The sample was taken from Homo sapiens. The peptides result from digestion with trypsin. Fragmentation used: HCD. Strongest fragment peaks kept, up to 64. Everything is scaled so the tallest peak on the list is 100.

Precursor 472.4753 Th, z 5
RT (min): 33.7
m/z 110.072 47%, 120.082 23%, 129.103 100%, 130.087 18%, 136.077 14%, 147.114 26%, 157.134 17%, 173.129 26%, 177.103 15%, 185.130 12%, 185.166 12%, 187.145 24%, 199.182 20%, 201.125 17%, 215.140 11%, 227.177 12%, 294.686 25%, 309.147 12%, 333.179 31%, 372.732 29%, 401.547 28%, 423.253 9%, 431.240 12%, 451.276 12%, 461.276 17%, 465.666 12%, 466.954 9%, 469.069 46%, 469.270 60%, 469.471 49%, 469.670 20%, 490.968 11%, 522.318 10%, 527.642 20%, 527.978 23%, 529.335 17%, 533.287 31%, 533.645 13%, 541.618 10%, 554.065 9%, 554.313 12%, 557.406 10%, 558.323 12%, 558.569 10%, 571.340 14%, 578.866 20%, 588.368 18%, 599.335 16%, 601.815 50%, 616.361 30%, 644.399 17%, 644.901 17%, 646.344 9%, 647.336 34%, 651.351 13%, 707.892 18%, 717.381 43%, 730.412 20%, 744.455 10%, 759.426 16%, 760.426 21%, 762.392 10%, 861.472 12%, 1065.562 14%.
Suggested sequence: KRAPYKTVIVHGFTLGEKGEK [almost certain, 99%]
Formula: C108H176N30O29
Monoisotopic mass: 2357.3219 Da
Explained intensity: 69%
Backbone bonds with an ion: 13 of 20
Taxon: Homo sapiens
Precursor neutral mass: 2357.340 Da
Order not fixed by the main ion series: K1-Y5, G12-F13, G16-E17, G19-E20
Explained peaks:
129.10 y1-H2O
469.27 prec-NH3^5+i
601.82 y11^2
469.47 prec-NH3^5+2i
110.07 H immonium
469.07 prec-NH3^5
647.34 y6
533.29 y10^2
333.18 y3
616.36 b5
372.73 b6^2
401.55 y11^3
173.13 internal-TV-CO
147.11 y1
187.15 internal-TL-CO
120.08 F immonium
760.43 y7
578.87 b10^2
469.67 prec-NH3^5+3i
707.89 y13^2
130.09 y1-NH3
588.37 a5
529.34 b9^2
461.28 y4
201.13 internal-TV
599.34 b5-NH3
1065.56 y10
571.34 b15^3
136.08 Y immonium
533.65 b14^3
651.35 y12^2
861.47 y8
431.24 y8^2
215.14 internal-TL
744.46 b6
423.25 b7^2